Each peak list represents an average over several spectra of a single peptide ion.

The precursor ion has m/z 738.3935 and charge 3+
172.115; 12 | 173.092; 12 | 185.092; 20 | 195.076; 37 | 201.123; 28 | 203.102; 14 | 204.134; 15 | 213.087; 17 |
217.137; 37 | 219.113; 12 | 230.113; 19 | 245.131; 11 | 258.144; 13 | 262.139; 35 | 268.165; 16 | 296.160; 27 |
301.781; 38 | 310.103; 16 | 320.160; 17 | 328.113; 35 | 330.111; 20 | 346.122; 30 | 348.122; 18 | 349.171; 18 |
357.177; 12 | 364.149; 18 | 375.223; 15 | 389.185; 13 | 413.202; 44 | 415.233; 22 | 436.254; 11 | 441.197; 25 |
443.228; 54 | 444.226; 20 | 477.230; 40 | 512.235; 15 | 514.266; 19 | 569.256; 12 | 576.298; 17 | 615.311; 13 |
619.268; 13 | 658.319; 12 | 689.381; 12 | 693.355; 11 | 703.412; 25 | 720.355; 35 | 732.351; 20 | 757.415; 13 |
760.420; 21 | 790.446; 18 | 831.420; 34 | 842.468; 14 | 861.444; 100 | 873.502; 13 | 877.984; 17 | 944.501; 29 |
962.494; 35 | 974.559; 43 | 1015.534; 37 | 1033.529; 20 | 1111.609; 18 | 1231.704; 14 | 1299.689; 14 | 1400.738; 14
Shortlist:
1. ETDIAGILTSTHTIALVGASDK - 99%
PTMs: none
Formula: C95H161N25O35
Theoretical neutral mass: 2212.1587 Da
Share of listed intensity explained: 32%
Backbone bonds with an ion: 15 of 21
Protein match: Uncharacterized protein YccU (yccU, P75874)
Taxon: Escherichia coli
Annotated peaks: y10 (974.559), y5 (477.230), b3-H2O (328.113), y2 (262.139), b3 (346.122), b4-H2O (441.197), y8 (760.420), y5-H2O^2 (230.113), y3 (349.171), y11 (1111.609), b2-H2O (213.087), y18^2 (877.984), y6 (576.298), b5-H2O (512.235), y14 (1400.738), y17^2 (842.468), y13 (1299.689), a2 (203.102), y15^2 (757.415), y9 (873.502), b6-H2O (569.256), DIAG internal (357.177), y7 (689.381)

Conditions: Organism: Escherichia coli. Which fragmentation method? HCD.